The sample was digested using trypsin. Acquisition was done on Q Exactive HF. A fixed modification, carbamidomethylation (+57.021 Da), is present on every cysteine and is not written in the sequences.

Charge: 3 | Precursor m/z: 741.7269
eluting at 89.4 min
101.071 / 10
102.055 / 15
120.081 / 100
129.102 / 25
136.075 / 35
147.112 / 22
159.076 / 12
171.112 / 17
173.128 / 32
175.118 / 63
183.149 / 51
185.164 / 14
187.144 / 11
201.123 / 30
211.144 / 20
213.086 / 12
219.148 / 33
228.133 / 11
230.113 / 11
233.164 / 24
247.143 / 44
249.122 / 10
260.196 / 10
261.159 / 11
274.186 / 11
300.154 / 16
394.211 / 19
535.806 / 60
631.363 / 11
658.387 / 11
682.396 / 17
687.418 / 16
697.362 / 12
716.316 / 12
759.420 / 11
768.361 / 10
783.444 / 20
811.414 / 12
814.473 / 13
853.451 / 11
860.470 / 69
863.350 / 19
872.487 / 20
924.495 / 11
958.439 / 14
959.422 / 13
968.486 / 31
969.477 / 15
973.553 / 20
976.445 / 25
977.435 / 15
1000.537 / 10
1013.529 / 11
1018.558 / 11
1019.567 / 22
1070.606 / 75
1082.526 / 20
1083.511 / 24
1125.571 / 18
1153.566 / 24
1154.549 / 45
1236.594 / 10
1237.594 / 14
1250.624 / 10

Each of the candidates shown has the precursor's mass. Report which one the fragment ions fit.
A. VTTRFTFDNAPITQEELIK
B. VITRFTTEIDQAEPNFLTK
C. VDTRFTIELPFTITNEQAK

Selected: A, VTTRFTFDNAPITQEELIK.

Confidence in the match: 0.99
Peak identities:
- 101.071: imm. Q
- 102.055: imm. E
- 120.081: imm. F
- 129.102: y1-H2O
- 147.112: y1
- 173.128: a2
- 187.144: y3++
- 201.123: b2
- 260.196: y2
- 535.806: y9++
- 631.363: y5
- 759.420: y6
- 853.451: b7
- 860.470: y7
- 968.486: b8
- 973.553: y8
- 1070.606: y9
- 1082.526: b9
- 1125.571: a10
- 1153.566: b10
- 1250.624: b11